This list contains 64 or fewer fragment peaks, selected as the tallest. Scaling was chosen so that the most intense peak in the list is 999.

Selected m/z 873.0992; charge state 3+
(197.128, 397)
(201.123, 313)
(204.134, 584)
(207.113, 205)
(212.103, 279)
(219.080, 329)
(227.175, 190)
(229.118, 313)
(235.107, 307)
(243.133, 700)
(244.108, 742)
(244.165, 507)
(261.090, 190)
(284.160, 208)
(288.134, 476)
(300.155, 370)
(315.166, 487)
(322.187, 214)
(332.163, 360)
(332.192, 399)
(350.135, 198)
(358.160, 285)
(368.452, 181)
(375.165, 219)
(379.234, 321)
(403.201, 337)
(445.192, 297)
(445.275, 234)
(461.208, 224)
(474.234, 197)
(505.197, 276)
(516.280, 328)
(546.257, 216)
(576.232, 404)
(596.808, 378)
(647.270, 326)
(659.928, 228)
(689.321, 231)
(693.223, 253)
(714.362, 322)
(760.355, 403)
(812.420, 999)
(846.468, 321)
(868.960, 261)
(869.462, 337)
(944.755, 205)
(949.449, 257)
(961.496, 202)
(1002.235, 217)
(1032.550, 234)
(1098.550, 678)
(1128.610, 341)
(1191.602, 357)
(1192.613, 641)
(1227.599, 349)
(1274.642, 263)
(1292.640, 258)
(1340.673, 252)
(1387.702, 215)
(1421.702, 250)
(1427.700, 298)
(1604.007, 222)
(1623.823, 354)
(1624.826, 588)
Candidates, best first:
1. GTFSDLEMLPVSIEHDGSSVALQGK	very likely, 90%
PTMs: none
Molecular formula: C113H181N29O40S
Monoisotopic mass: 2616.2741 Da
Bond coverage: 11 of 24
From protein: Translocation and assembly module TamB C-terminal domain-containing protein (CT0208, Q8KFW2)
Residues: 299-323
Order not shown by the fragments: G1-M8, P10-V11, G17-A21, G24-K25
Fragment assignments: 204.134 (y2+), 284.160 (internal PVS), 288.134 (b3-H2O+), 315.166 (y3-NH3+), 332.192 (y3+), 350.135 (internal FSD), 358.160 (internal DLE), 375.165 (b4-H2O+), 445.192 (internal SDLE), 445.275 (y4+), 714.362 (y14++), 812.420 (y16++), 846.468 (y9+), 868.960 (y17++), 869.462 (y17++ 13C), 949.449 (b18-H2O++), 961.496 (y10+), 1098.550 (y11+), 1227.599 (y12+), 1340.673 (y13+), 1427.700 (y14+), 1623.823 (y16+), 1624.826 (y16+ 13C)

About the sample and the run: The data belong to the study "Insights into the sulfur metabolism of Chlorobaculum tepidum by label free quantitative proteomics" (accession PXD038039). The sample was taken from Chlorobaculum tepidum TLS. Recorded for this sample: material: whole cell lysate; time: 40 hours post incubation. Digestion of the proteins employed trypsin. Fragmentation used: HCD.